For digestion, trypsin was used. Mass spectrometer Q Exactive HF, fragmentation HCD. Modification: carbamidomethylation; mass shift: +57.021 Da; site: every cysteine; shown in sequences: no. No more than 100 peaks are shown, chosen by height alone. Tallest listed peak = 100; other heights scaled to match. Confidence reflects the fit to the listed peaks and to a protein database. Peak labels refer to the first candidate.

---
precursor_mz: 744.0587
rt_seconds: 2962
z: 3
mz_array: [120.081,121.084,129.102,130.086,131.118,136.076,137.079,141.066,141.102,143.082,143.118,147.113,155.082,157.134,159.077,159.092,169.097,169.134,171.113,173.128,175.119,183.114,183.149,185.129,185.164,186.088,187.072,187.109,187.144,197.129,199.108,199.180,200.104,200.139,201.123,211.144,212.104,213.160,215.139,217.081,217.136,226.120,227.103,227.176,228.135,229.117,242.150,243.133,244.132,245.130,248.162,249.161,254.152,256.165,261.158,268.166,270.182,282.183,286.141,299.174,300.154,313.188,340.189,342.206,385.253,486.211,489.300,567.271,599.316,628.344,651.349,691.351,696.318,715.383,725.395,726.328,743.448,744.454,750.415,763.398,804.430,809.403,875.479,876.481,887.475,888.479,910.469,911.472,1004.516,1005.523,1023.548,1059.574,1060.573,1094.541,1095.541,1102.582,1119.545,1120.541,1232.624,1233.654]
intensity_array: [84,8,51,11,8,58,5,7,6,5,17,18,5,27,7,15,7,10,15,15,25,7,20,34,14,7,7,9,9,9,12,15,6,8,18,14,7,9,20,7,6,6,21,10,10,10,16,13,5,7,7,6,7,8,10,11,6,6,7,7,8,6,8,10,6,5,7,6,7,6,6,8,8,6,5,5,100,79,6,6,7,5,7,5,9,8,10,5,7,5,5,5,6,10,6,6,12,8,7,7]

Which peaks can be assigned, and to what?
147.113 y1 +K; 248.162 y2 +T; 567.271 y5 +FGD; 696.318 y6 +E; 809.403 y7 +I; 1094.541 y10 +GDL; 201.123 b2 +IS; 763.398 b7; 910.469 b8 +F; 1023.548 b9 +L; 129.102 y1-H2O; 130.086 y1-NH3; 725.395 y13-H2O^2+; 183.114 b2-H2O; 300.154 b6-NH3^2+; 173.128 a2; 286.141 internal LGD; 120.081 immonium F; 121.084 immonium F M+1; 911.472 b8 M+1; 1095.541 y10 M+1

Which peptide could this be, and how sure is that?
ISDKTAFFLLGDLIEFGDTK [99%]

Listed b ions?
b2, b7, b8 and b9.